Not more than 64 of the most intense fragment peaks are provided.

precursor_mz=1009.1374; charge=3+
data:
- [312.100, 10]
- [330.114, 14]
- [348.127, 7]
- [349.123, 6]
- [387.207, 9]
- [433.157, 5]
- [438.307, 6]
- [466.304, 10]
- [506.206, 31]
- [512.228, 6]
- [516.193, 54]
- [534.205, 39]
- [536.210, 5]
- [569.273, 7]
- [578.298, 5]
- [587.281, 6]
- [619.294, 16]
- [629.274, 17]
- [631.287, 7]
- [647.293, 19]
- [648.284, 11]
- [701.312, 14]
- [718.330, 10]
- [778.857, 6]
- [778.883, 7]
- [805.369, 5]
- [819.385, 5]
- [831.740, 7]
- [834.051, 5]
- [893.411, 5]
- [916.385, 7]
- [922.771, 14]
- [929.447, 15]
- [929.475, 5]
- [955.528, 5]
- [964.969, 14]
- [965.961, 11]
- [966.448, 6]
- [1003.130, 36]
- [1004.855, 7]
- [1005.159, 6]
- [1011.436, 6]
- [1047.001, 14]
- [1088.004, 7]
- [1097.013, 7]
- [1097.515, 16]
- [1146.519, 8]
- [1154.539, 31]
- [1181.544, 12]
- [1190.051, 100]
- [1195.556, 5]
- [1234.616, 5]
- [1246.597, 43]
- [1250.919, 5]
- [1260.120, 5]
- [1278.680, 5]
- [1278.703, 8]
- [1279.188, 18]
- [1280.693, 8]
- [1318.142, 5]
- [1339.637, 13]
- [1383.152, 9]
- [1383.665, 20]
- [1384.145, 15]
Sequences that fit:
#1 EMSWIADTYASTIGHYDINAHAC(pam)VTGK (fairly high)
Modifications: propionamide on C23 | Monoisotopic mass: 3024.3746 Da | Mass error: +5.2 ppm | Share of listed intensity explained: 65% | Backbone bonds with an ion: 10 of 26 | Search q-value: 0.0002
Peak assignments: 578.298 is y5; 778.857 is y14^2; 929.447 is y17^2; 964.969 is y18^2; 1097.013 is y20^2; 1154.539 is y21^2; 1190.051 is y22^2; 1246.597 is y23^2; 1339.637 is y24^2; 1383.152 is y25^2; 348.127 is b3; 534.205 is b4; 647.293 is b5; 718.330 is b6; 1088.004 is y20-H2O^2; 1181.544 is y22-NH3^2; 330.114 is b3-H2O; 516.193 is b4-H2O; 629.274 is b5-H2O; 916.385 is b8-H2O; 506.206 is a4; 619.294 is a5; 1003.130 is precursor-H2O^3; 1097.515 is y20^2 isotope; 1383.665 is y25^2 isotope

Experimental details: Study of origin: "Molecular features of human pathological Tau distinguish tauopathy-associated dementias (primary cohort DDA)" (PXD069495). Organism: Homo sapiens. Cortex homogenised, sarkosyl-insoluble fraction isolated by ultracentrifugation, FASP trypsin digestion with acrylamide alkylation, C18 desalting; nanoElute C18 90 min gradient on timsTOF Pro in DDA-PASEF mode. The sample: material: cerebral cortex; clinical group: Alzheimer disease; extract: sarkosyl-insoluble fraction. The protease here was trypsin. Mass spectrometer: timsTOF Pro.